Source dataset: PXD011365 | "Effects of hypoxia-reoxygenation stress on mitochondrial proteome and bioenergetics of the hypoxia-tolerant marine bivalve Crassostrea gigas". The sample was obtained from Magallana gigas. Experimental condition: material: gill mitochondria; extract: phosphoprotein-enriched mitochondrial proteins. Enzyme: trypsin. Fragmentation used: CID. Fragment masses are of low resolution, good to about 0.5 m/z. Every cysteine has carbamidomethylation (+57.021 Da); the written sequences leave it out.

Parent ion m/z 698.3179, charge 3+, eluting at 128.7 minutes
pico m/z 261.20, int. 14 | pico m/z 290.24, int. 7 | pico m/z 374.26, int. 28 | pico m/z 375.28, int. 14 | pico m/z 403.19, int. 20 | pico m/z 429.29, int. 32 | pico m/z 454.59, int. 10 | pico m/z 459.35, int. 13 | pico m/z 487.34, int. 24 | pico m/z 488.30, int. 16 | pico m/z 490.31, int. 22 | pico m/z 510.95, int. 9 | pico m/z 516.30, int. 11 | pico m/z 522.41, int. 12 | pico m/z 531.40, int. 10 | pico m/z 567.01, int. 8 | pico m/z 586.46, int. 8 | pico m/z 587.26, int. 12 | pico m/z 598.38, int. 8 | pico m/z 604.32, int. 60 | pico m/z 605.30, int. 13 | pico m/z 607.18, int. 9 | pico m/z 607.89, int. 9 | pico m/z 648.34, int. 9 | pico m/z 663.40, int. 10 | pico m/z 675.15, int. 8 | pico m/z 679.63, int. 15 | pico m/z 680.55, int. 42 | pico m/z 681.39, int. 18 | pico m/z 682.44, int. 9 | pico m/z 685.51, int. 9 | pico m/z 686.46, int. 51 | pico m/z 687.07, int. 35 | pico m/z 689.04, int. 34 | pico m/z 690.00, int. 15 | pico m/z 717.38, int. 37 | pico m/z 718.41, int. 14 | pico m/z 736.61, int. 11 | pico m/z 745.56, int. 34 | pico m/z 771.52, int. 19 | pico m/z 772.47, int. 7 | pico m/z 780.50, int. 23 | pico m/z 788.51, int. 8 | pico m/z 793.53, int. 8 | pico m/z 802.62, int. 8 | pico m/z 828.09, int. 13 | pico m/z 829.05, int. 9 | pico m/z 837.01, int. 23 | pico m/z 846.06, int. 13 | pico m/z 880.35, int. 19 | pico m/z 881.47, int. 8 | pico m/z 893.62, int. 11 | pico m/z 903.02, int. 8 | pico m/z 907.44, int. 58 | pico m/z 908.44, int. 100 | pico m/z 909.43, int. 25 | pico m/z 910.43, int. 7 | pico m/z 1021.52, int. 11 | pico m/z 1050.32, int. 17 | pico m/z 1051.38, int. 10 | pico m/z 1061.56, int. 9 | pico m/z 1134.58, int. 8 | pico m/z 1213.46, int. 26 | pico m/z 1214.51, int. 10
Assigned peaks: 290.24 (y2 +DR), 403.19 (y3 +L), 490.31 (y4 +S), 604.32 (y5 +N), 717.38 (y6 +L), 880.35 (y7 +Y), 522.41 (y8^2+ +Y), 780.50 (y13^2+), 648.34 (b5), 1050.32 (b9), 1213.46 (b10 +Y), 607.18 (b10^2+), 689.04 (b11^2+ +Y), 745.56 (b12^2+ +L), 802.62 (b13^2+ +N), 846.06 (b14^2+ +S), 516.30 (b4-H2O), 598.38 (b10-H2O^2+), 793.53 (b13-H2O^2+), 587.26 (y5-NH3 or y9^2+), 837.01 (y14^2+ or b14-H2O^2+), 605.30 (y5 iso1), 718.41 (y6 iso1), 881.47 (y7 iso1), 1051.38 (b9 iso1), 1214.51 (b10 iso1)
Proposed peptide: EYQLNDSAEYYLNSLDR - 0.99
Modifications: none; Elemental formula: C91H133N23O34; Theoretical neutral mass: 2091.9385 Da; Share of listed intensity explained: 39%; Backbone bonds with an ion: 9 of 16; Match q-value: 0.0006; Neutral mass: 2091.932 Da; Order not fixed by the main ion series: E1-L4, D6-E9, D16-R17